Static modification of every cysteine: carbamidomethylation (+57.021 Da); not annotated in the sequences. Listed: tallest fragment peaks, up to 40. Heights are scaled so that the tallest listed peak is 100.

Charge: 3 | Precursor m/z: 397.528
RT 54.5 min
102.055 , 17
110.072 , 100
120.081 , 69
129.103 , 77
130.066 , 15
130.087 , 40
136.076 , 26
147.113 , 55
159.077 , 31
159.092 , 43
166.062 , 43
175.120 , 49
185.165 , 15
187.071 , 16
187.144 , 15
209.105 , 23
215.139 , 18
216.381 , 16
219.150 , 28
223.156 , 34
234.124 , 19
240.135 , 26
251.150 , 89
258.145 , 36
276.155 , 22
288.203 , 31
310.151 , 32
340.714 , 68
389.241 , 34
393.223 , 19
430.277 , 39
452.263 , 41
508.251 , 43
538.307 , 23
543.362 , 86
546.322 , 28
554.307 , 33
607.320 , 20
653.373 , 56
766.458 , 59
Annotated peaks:
E immonium: 102.06
y1-H2O: 129.10
y2-NH3^2: 130.07
y1-NH3: 130.09
y1: 147.11
W immonium: 159.09
y2-H2O: 258.15
y2: 276.16
y3: 389.24
First choice: DKEDQWLEK (probable, 90%)
Explained intensity: 22%
Backbone bonds with an ion: 3 of 8
Organism: Homo sapiens
Order taken from the database: D1-W6

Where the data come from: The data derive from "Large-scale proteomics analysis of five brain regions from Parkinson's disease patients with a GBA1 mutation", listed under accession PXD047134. Biological source: Homo sapiens. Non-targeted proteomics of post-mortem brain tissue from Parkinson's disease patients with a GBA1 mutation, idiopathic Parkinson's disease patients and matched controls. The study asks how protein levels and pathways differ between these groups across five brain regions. Experimental condition: material: brain tissue; clinical group: idiopathic Parkinson's disease. The digestion used trypsin. The instrument was Q Exactive HF, and the fragmentation method was HCD.